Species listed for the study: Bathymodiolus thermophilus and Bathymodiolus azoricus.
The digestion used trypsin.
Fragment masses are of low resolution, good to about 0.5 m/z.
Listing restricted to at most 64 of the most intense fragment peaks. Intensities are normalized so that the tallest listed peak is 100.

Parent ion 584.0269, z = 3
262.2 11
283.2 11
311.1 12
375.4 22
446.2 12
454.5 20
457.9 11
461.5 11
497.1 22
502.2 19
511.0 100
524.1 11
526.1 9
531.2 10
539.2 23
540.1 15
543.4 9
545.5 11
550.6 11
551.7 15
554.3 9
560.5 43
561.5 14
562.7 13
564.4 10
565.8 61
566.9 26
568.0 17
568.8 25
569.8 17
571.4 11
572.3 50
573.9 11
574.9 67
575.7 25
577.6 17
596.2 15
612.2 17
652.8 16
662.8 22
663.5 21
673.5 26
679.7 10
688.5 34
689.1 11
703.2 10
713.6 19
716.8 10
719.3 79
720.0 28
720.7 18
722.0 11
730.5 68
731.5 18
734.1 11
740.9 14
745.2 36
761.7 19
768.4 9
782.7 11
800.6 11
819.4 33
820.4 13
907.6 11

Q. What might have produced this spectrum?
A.
#1 VPIKNIEILGLNAISR: 99%

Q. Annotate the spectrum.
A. 262.2: y2 | 375.4: y3 | 446.2: y4 | 560.5: y5 | 673.5: y6 | 730.5: y7 | 907.6: b8 | 454.5: b8++ | 511.0: b9++ | 596.2: b11++ | 688.5: b13++ | 745.2: b14++ | 543.4: y10++ or y5-NH3 | 561.5: y5 isotope | 731.5: y7 isotope

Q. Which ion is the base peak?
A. What appears at m/z 511.0 is b9++, namely the first 9 residues (VPIKNIEIL), charge 2+.

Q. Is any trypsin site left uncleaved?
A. 1 missed: after K4.